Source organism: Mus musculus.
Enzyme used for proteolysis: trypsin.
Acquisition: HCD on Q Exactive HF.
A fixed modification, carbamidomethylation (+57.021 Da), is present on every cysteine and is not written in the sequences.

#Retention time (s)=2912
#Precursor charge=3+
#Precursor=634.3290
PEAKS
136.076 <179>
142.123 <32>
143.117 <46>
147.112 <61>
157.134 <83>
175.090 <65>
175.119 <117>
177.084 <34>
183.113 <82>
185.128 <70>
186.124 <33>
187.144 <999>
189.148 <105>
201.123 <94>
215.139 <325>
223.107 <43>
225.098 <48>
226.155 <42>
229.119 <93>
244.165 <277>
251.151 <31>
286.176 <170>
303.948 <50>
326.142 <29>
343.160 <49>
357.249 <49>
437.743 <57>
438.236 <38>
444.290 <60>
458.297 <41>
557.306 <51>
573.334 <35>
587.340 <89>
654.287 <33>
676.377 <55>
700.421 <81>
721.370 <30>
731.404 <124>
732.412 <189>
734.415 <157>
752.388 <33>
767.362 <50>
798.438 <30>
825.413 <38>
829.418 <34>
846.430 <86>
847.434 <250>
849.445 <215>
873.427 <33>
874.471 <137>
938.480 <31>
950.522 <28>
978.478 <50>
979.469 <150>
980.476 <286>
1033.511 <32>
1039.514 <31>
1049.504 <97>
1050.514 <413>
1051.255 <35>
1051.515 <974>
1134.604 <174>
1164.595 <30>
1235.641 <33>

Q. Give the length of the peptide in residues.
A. Residue count: 17.

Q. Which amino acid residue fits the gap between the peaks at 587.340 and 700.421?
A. The distance between the peaks is 113.081, which fits the residue mass of leucine or isoleucine (L/I), 113.084.

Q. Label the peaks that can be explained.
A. 147.112 -> y1 +K | 244.165 -> y2 +P | 357.249 -> y3 +L | 458.297 -> y4 +T | 587.340 -> y5 +E | 700.421 -> y6 +I | 950.522 -> y8 +SY | 1134.604 -> y10 +PS | 1235.641 -> y11 +T | 229.119 -> b2 +LD | 343.160 -> b3 +N | 767.362 -> b7 | 829.418 -> b15++ | 226.155 -> y2-H2O | 721.370 -> y13-H2O++ | 201.123 -> a2 | 136.076 -> imm. Y

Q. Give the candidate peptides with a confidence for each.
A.
  LDNVSHTPSSYIETLPK (confidence 99%)